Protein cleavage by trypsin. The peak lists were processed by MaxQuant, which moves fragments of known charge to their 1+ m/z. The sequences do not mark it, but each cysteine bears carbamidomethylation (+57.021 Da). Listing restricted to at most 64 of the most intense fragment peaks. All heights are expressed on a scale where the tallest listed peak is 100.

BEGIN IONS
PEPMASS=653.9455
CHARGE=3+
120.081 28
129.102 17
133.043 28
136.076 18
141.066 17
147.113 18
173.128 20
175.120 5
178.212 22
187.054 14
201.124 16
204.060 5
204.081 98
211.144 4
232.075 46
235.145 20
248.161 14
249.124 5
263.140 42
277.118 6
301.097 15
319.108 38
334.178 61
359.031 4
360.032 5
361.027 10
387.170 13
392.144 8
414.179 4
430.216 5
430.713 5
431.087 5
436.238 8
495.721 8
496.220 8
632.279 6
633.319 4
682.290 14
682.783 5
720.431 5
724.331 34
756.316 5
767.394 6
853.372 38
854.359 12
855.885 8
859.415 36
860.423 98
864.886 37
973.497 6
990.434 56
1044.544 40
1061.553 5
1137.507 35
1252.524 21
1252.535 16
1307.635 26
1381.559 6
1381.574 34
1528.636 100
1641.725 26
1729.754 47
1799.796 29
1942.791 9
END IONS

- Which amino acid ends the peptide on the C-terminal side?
  K, lysine.

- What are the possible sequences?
  CASLFEDFHECQTSTK
Estimated probability: 99%

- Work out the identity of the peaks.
  120.08 imm(F) | 129.10 y1-H2O | 133.04 a1 | 147.11 y1 | 173.13 int SL-CO | 201.12 int SL | 204.08 a2 | 232.08 b2 | 248.16 y2 | 249.12 int FE-CO | 277.12 int FE | 301.10 b3-H2O | 319.11 b3 | 392.14 int FED | 414.18 b4-H2O | 436.24 y4 | 495.72 y8²⁺ | 496.22 y8²⁺ iso1 | 682.29 y11-H2O²⁺ | 682.78 y11-NH3²⁺ | 724.33 y6 | 756.32 y12-NH3²⁺ | 853.37 y7 | 855.89 y14-H2O²⁺ | 864.89 y14²⁺ | 990.43 y8 | 1137.51 y9 | 1252.52 y10 | 1381.57 y11 | 1528.64 y12 | 1641.73 y13 | 1799.80 y15

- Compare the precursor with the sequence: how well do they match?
  The error is +0.4 ppm relative to the theoretical m/z of 653.9452.

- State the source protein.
  NADH dehydrogenase [ubiquinone] iron-sulfur protein 5 (LOC113505559, A0A7E5WUC1, Trichoplusia ni), residues 50 to 65 (other genes whose proteins hold it: 1).

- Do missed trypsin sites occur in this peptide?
  Zero.

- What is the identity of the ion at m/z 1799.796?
  m/z: 1799.796 | Ion: y15 | Description: the last 15 residues (ASLFEDFHECQTSTK), charge 1+